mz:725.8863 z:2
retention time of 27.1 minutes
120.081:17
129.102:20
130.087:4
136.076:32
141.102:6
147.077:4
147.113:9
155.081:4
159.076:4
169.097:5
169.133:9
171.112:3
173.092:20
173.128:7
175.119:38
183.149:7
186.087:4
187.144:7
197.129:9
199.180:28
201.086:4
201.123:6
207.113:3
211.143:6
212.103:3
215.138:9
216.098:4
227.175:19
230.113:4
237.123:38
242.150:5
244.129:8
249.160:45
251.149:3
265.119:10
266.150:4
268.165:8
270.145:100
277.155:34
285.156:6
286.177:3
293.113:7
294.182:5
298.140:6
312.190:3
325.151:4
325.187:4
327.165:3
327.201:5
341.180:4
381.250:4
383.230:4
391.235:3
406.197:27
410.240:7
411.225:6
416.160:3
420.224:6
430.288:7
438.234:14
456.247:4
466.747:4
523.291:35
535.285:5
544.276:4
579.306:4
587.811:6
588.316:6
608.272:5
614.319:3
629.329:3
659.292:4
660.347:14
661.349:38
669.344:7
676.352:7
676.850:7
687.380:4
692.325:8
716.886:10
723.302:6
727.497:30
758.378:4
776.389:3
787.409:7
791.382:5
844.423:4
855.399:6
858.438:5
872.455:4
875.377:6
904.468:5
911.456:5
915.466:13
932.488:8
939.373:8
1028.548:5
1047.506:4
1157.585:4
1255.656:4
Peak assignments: a2 (249.160); y1 (175.119); y10^2 (523.291); b2 (277.155); Imm-Y (136.076); b3 (406.197); y8^2 (438.234); y9-17 (915.466); parent-18^2 (716.886); y9 (932.488); y3 (430.288); y12^2 (669.344); y11^2+i (588.316); y11^2 (587.811); y10-17 (1028.548); y8-17 (858.438); internal IGA (242.150); internal GAG (186.087); y9^2 (466.747); y11-17 (1157.585); internal AGT (230.113); b6-18 (629.329); internal AGT-18 (212.103)
Sequence: LYEIGAGTSEVRR
Probability correct: 90%
Precursor mass error: +0.3 ppm | Matched intensity: 32% | Bond coverage: 7 of 12 | Residues the ladder does not order: A6-E10, V11-R12

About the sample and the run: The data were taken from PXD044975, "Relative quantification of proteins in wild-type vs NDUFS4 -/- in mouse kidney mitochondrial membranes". The sample analysed here came from Mus musculus. Sample details: material: kidney mitochondrial membranes; genotype: wild type; health: healthy; time: age 4-5 weeks. The proteins underwent trypsin digestion. Note that the data were acquired on Q Exactive HF with HCD fragmentation.